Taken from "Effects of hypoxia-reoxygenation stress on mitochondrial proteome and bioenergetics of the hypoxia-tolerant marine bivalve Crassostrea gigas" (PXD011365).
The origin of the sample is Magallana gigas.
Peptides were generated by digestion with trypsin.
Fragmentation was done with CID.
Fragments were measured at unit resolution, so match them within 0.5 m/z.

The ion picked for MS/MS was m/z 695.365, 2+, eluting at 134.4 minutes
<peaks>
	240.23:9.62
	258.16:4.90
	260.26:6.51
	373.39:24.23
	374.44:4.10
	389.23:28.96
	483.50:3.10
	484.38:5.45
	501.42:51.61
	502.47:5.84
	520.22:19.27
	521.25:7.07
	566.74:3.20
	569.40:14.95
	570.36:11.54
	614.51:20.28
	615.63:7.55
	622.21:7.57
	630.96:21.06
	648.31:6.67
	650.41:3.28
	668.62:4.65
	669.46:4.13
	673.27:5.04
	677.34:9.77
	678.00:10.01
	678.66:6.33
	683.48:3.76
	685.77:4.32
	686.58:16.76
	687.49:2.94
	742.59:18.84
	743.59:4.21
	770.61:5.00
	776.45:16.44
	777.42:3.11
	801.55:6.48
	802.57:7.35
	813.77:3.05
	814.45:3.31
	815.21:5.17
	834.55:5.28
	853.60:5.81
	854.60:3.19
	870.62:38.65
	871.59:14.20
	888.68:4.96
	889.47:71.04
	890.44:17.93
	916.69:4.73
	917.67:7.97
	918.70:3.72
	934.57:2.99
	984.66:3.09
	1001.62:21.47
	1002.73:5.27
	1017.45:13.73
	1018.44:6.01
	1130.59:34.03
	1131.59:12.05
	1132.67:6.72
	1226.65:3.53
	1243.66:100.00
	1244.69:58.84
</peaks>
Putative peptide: (ac)-SQMMQQLQLLK
P(correct): 0.99
Intensity explained: 81%; Cleavages seen: 10 of 10
Ions assigned: b_2-H2O 240.23; b_2 258.16; y_2 260.26; y_3 373.39; y_3 iso1 374.44; b_3 389.23; y_4-H2O 483.50; y_4-NH3 484.38; y_4 501.42; y_4 iso1 502.47; b_4 520.22; b_4 iso1 521.25; y_5 614.51; y_5 iso1 615.63; y_10++ 630.96; b_5 648.31; p-H2O++ 686.58; y_6 742.59; y_6 iso1 743.59; b_6 776.45; b_6 iso1 777.42; y_7-NH3 853.60; y_7-NH3 iso1 854.60; y_7 870.62; y_7 iso1 871.59; b_7 889.47; b_7 iso1 890.44; y_8-NH3 984.66; y_8 1001.62; y_8 iso1 1002.73; b_8 1017.45; b_8 iso1 1018.44; b_9 1130.59; b_9 iso1 1131.59; b_10-NH3 1226.65; b_10 1243.66; b_10 iso1 1244.69